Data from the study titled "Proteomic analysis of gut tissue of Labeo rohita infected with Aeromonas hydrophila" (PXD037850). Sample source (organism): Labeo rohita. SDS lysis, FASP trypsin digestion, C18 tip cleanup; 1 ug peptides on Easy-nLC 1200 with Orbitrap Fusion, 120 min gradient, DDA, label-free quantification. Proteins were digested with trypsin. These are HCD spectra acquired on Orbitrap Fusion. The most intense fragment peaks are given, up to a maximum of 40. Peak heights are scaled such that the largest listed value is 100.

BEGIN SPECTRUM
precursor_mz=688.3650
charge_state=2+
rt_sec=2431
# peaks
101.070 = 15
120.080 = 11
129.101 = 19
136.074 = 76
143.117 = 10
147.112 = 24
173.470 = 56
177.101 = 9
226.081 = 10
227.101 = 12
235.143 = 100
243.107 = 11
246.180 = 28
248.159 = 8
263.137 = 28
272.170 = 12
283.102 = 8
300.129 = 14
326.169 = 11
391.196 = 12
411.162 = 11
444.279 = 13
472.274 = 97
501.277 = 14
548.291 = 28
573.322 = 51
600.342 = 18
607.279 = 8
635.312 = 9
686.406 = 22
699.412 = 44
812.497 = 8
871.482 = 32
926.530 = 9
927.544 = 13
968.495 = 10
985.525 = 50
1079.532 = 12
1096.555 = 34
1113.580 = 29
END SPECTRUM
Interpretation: YVQNGQITPEVK (prob. 0.99)
Modifications: none; Mass error: +0.8 ppm; Bonds covered: 8 of 11; Source protein: Transmembrane 4 L6 family member 1 (H4Q32_003081, A0ABQ8MPL9); Location: 37-48; Protein's organism: Labeo rohita
Assigned peaks: 101.070 imm(Q), 129.101 y1-H2O, 136.074 imm(Y), 147.112 y1, 227.101 internal-PE, 235.143 a2, 243.107 internal-QN, 246.180 y2, 263.137 b2, 300.129 internal-QNG, 326.169 internal-PEV, 391.196 b3, 472.274 y4, 548.291 y10-H2O^2+, 573.322 y5, 686.406 y6, 871.482 y8, 968.495 y9-NH3, 985.525 y9, 1096.555 y10-NH3, 1113.580 y10